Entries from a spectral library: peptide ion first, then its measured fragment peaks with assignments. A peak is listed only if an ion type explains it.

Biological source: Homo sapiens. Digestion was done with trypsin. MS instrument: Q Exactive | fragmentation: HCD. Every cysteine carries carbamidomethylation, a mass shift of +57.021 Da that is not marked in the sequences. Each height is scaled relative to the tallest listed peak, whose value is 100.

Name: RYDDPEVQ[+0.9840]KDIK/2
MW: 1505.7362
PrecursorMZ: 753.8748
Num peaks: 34
102.055 6 immonium E
129.102 51 y1-H2O
130.086 13 y1-NH3
136.075 24 immonium Y
147.112 34 y1
199.108 2 internal PE-CO
201.123 6 internal EV-CO
227.101 5 internal PE
229.118 2 internal EV
244.129 3 internal KD
258.145 15 internal Q[+0.9840]K
260.196 31 y2
326.171 2 internal PEV
357.214 6 y3-H2O
373.173 6 internal Q[+0.9840]KD
375.224 15 y3
435.198 20 b3
503.320 8 y4
533.198 9 b4-NH3
550.224 100 b4
615.271 7 b10-H2O^2+
624.279 58 b10^2+
666.822 6 y11-H2O^2+
680.818 8 b11^2+
698.337 8 internal PEVQ[+0.9840]KD
744.863 5 precursor-H2O^2+
745.364 9 precursor-NH3^2+
776.319 20 b6
847.393 2 a7
875.384 14 b7
957.523 27 y8
1004.427 23 b8
1132.517 7 b9
1247.547 26 b10
Assignment confidence: high